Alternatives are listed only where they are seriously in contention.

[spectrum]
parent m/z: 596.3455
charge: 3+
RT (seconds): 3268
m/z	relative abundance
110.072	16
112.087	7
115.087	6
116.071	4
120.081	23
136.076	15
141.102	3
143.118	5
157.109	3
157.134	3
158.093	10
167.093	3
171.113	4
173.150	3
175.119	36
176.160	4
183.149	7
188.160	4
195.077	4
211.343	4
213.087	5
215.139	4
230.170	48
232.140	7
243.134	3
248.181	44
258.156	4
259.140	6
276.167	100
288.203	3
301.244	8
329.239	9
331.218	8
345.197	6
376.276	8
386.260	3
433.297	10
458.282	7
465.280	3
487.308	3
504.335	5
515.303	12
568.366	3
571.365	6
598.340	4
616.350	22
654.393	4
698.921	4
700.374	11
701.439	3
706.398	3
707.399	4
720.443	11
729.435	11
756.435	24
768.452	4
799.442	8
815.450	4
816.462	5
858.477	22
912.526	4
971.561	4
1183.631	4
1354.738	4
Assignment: (+229.16)-VGETIEIVGLRDTR, 99%
Mods: a TMT 6/10/11-plex tag on the N-terminus | Formula: C74[13C]4H136N21[15N]O25 | Error: -0.3 ppm | Bond coverage: 10 of 13 | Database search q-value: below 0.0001 | From protein: Elongation factor Tu (tuf, P33171) | Residues the ladder does not order: V8-R11
Assigned peaks:
276.167	y2
230.170	tag ion
175.119	y1
756.435	b12^2
858.477	b6
616.350	b4
515.303	b3
700.374	y6-NH3
729.435	b5
158.093	y1-NH3
329.239	b1
301.244	a1
799.442	y7-NH3
112.087	imm. R-NH3
259.140	y2-NH3
143.118	int(GL-CO)
816.462	y7
971.561	b7
215.139	int(TI)
598.340	b4-H2O
258.156	y2-H2O
912.526	y8-NH3
171.113	int(GL)
698.921	b11^2
487.308	a3
243.134	int(IE)
157.109	y1-H2O
701.439	a5
465.280	y8^2
386.260	b2

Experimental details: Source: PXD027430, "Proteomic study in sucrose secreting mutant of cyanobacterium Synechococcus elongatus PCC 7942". The origin of the sample is Synechococcus elongatus PCC 7942 = FACHB-805. Sample conditions: strain: PCC 7942. The digestion used trypsin. Run on Q Exactive HF.